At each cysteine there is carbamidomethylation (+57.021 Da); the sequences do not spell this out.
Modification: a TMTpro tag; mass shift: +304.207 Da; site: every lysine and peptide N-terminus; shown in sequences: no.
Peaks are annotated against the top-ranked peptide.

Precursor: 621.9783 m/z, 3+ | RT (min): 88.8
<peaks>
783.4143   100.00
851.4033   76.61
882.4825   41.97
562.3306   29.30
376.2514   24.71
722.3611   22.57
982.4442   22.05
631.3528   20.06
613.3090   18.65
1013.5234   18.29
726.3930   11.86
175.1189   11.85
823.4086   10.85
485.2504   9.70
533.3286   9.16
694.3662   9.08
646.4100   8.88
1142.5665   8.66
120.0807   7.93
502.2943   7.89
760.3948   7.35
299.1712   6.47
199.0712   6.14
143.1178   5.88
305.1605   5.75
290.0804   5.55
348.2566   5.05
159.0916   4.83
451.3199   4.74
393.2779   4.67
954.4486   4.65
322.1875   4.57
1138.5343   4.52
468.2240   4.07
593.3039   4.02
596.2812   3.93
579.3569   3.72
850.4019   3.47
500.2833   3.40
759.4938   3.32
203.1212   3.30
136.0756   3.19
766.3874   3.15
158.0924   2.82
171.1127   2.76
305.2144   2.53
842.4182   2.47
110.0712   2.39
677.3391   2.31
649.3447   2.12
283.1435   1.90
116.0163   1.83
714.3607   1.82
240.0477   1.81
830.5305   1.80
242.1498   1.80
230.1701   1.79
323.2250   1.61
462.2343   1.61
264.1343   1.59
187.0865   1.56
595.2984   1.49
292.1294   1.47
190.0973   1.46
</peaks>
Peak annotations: y1 +R = 175.1189, y2 +F = 322.1875, y3 +Y = 485.2504, y4 +Q = 613.3090, y5 +I = 726.3930, y6 +G = 783.4143, y7 +V = 882.4825, y8 +M = 1013.5234, y9 +E = 1142.5665, b1 +A = 376.2514, b2 +W = 562.3306, b3 +C = 722.3611, b4 +E = 851.4033, b5 +M = 982.4442, b7 +VG = 1138.5343, y1-NH3 = 158.0924, y2-NH3 = 305.1605, y3-NH3 = 468.2240, y4-H2O = 595.2984, y4-NH3 = 596.2812, y6-NH3 = 766.3874, a1 = 348.2566, a3 = 694.3662, a4 = 823.4086, a5 = 954.4486, internal GI-CO = 143.1178, internal GI = 171.1127, internal IQ = 242.1498, internal QY-CO = 264.1343, internal CE = 290.0804, internal QY = 292.1294, internal GIQ = 299.1712, internal GIQY = 462.2343, imm. F = 120.0807, imm. Y = 136.0756, imm. W = 159.0916, tag ion = 305.2144
Candidate: AWCEMVGIQYFR
How sure: 99%
Calculated monoisotopic mass: 1862.9132 Da; Precursor mass error: -0.1 ppm; Intensity explained: 81%; Backbone bonds with an ion: 11 of 11

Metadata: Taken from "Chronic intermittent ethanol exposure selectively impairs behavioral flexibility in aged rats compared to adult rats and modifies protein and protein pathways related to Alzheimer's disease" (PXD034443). Source organism: Rattus norvegicus. Conditions of this sample: material: hippocampus; time: young adult (8 weeks old at start); tmt mix: ethanol gavage and water gavage rats; fraction: 13. Peptides were produced with trypsin as the protease. Recorded on Q Exactive HF.